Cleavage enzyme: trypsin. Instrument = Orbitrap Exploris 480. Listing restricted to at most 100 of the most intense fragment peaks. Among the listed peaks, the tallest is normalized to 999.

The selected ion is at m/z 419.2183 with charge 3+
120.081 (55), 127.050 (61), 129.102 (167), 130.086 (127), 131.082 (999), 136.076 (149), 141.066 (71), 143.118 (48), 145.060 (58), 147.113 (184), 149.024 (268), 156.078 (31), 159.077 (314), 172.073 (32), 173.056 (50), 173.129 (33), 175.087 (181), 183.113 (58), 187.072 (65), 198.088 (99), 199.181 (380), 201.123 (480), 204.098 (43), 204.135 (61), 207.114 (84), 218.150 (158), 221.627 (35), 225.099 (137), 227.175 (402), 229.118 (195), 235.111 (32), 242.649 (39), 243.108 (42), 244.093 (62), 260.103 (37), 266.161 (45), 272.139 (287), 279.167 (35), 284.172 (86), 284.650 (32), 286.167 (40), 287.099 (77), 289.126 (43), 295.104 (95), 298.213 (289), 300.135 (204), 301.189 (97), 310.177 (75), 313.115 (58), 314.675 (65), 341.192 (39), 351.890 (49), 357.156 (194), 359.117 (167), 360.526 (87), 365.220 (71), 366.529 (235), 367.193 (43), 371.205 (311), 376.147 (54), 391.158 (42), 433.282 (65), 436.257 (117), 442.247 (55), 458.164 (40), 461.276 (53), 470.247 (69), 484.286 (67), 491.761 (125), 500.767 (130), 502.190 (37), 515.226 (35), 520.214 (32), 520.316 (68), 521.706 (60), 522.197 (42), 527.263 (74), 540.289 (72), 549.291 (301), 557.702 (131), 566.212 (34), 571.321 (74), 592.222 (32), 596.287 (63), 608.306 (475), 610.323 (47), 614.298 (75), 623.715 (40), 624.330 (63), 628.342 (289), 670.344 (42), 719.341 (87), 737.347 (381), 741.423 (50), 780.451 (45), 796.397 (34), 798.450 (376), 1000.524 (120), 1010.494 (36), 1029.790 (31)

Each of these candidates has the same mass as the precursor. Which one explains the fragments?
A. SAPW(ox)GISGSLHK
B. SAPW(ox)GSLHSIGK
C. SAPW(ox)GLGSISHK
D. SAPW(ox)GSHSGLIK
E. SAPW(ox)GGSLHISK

Result: C, SAPW(ox)GLGSISHK.

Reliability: 90%
Assigned peaks: 129.102 = y1-H2O; 130.086 = y1-NH3; 131.082 = a2; 141.066 = b2-H2O; 147.113 = y1; 159.077 = b2; 242.649 = y4++; 266.161 = y2-H2O; 284.172 = y2; 286.167 = y5++; 314.675 = y6++; 357.156 = internal PW(ox)G; 366.529 = y10+++; 371.205 = y3; 484.286 = y4; 491.761 = y9-H2O++; 500.767 = y9++; 515.226 = b5; 527.263 = internal PW(ox)GLG; 540.289 = y10-H2O++; 549.291 = y10++; 571.321 = y5; 614.298 = internal PW(ox)GLGS; 628.342 = y6; 741.423 = y7; 798.450 = y8; 1000.524 = y9